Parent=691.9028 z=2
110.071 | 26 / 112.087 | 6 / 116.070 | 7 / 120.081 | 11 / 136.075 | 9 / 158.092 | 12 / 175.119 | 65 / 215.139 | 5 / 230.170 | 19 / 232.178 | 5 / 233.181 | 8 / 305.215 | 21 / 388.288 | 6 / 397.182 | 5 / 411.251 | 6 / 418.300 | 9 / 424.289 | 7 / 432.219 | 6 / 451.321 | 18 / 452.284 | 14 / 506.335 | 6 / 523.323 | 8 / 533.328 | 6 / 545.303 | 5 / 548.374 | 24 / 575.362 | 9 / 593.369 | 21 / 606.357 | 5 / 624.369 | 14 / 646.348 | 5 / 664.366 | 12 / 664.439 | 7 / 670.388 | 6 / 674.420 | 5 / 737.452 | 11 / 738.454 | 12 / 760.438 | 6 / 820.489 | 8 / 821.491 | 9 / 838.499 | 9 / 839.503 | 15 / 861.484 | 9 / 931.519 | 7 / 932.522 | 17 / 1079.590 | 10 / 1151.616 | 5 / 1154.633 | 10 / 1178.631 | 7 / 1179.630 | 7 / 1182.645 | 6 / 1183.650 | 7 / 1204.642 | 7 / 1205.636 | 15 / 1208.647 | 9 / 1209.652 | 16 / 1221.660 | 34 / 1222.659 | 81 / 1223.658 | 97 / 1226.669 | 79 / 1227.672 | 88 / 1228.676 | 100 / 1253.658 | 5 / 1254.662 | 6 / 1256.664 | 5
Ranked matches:
  [+304.2071]-FATLTLQER (confidence 0.99)
Molecular formula: C56[13C]7H104N14[15N]2O18
Error: +1.5 ppm
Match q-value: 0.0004
Source protein: Dystrophia myotonica WD repeat-containing protein (DMWD, Q09019)
Location: 523-531
Precursor neutral mass: 1381.791 Da
Stretches of unproven order: Q7-E8
Peak annotations:
110.071 | 26 (n/a) / 112.087 | 6 (imm(R-NH3)) / 116.070 | 7 (n/a) / 120.081 | 11 (imm(F)) / 136.075 | 9 (n/a) / 158.092 | 12 (y1-NH3) / 175.119 | 65 (y1) / 215.139 | 5 (n/a) / 230.170 | 19 (n/a) / 232.178 | 5 (n/a) / 233.181 | 8 (n/a) / 305.215 | 21 (intact tag) / 388.288 | 6 (n/a) / 397.182 | 5 (n/a) / 411.251 | 6 (n/a) / 418.300 | 9 (n/a) / 424.289 | 7 (a1) / 432.219 | 6 (y3) / 451.321 | 18 (n/a) / 452.284 | 14 (b1) / 506.335 | 6 (n/a) / 523.323 | 8 (b2) / 533.328 | 6 (n/a) / 545.303 | 5 (y4) / 548.374 | 24 (n/a) / 575.362 | 9 (n/a) / 593.369 | 21 (n/a) / 606.357 | 5 (b3-H2O) / 624.369 | 14 (b3) / 646.348 | 5 (y5) / 664.366 | 12 (n/a) / 664.439 | 7 (n/a) / 670.388 | 6 (n/a) / 674.420 | 5 (n/a) / 737.452 | 11 (b4) / 738.454 | 12 (n/a) / 760.438 | 6 (n/a) / 820.489 | 8 (b5-H2O) / 821.491 | 9 (n/a) / 838.499 | 9 (b5) / 839.503 | 15 (n/a) / 861.484 | 9 (n/a) / 931.519 | 7 (y8) / 932.522 | 17 (n/a) / 1079.590 | 10 (n/a) / 1151.616 | 5 (n/a) / 1154.633 | 10 (n/a) / 1178.631 | 7 (n/a) / 1179.630 | 7 (n/a) / 1182.645 | 6 (n/a) / 1183.650 | 7 (n/a) / 1204.642 | 7 (n/a) / 1205.636 | 15 (n/a) / 1208.647 | 9 (n/a) / 1209.652 | 16 (n/a) / 1221.660 | 34 (n/a) / 1222.659 | 81 (n/a) / 1223.658 | 97 (n/a) / 1226.669 | 79 (n/a) / 1227.672 | 88 (n/a) / 1228.676 | 100 (n/a) / 1253.658 | 5 (n/a) / 1254.662 | 6 (n/a) / 1256.664 | 5 (n/a)

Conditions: Sampled organism(s): Homo sapiens. The sample: material: cells. The peptides result from digestion with trypsin. Precursor fragmentation: HCD.